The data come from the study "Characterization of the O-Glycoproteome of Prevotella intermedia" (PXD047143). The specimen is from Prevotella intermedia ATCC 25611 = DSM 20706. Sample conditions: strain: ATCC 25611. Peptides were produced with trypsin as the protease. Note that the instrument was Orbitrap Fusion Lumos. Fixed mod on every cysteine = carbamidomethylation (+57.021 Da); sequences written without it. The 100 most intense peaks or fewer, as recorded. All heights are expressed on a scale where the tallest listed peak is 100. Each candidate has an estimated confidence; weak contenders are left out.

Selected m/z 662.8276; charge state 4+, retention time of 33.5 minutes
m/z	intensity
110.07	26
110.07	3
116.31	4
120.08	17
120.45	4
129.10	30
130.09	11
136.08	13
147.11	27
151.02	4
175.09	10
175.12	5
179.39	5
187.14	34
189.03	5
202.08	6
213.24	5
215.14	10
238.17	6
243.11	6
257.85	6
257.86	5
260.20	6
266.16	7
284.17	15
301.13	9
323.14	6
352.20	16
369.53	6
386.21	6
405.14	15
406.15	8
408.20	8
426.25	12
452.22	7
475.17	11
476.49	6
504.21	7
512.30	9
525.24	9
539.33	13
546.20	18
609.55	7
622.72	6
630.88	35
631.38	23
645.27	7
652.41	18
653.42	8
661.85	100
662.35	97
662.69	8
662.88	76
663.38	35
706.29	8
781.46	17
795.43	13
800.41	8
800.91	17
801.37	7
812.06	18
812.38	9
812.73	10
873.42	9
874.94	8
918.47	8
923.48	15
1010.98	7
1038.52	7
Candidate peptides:
1. TIHYYHSFFNEADNKEIIAAHK, probability 50%
2. TIHYYHSFFNEADNKELIAAHK, probability 50%
Mass alone cannot separate the I and L versions.
Peak identities (best match): 147.11 y1, 284.17 y2, 426.25 y4, 539.33 y5, 652.41 y6, 781.46 y7, 512.30 y9 2+, 800.41 y14 2+, 812.06 y20 3+, 215.14 b2, 352.20 b3, 408.20 b6 2+, 525.24 b8 2+, 129.10 y1-H2O, 130.09 y1-NH3, 266.16 y2-H2O, 187.14 a2, 301.13 int HY, 110.07 Imm-H, 120.08 Imm-F, 136.08 Imm-Y, 653.42 y6 M+1